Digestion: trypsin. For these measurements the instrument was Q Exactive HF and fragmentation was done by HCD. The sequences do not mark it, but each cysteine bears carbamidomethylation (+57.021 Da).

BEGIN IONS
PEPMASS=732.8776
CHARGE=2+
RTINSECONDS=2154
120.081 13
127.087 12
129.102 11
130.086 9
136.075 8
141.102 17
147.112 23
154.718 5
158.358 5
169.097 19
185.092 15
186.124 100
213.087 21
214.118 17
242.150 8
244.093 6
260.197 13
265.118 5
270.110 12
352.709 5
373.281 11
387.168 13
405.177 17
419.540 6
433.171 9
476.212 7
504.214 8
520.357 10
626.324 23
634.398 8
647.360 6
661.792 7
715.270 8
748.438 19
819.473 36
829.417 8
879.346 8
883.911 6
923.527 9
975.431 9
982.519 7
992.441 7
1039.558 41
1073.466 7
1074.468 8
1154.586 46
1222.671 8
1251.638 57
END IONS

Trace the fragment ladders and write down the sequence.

The precursor's neutral mass is 1463.741 Da, given m/z 732.8776 and charge 2+.

y ladder, starting at 19.018 for water plus a proton, read from the C-terminus:
y1 147.112: +128.094 = K
y2 260.197: +113.085 = L/I
y3 373.281: +113.084 = L/I
y4 520.357: +147.076 = F
y5 634.398: +114.041 = N
y6 748.438: +114.040 = N
y7 819.473: +71.035 = A
y9 1039.558: +220.085 = a gap that fits G + Y (order open)
y10 1154.586: +115.028 = D
y11 1251.638: +97.052 = P
Taking the last y ion from MH+ leaves 213.11 = a gap that fits G + R, or N + V (order open)

What the steps support is [213.11 Da]PD[220.085 Da]ANNFLLK; they leave the rest open. L = Leu or Ile.

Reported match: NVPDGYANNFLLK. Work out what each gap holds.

The gap of 213.11 is NV, calculated 213.111.
The gap of 220.085 is GY, calculated 220.085.
Whole peptide: calculated 1463.741 Da, measured 1463.741.

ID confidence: confident
Fragment matches: 120.08 = imm F, 129.10 = y1-H2O, 130.09 = y1-NH3, 136.08 = imm Y, 147.11 = y1, 185.09 = internal-PD-CO, 186.12 = a2, 213.09 = internal-PD, 214.12 = b2, 260.20 = y2, 270.11 = internal-PDG, 373.28 = y3, 433.17 = internal-PDGY, 520.36 = y4, 626.32 = y11++, 634.40 = y5, 748.44 = y6, 819.47 = y7, 1039.56 = y9, 1074.47 = b10-H2O, 1154.59 = y10, 1251.64 = y11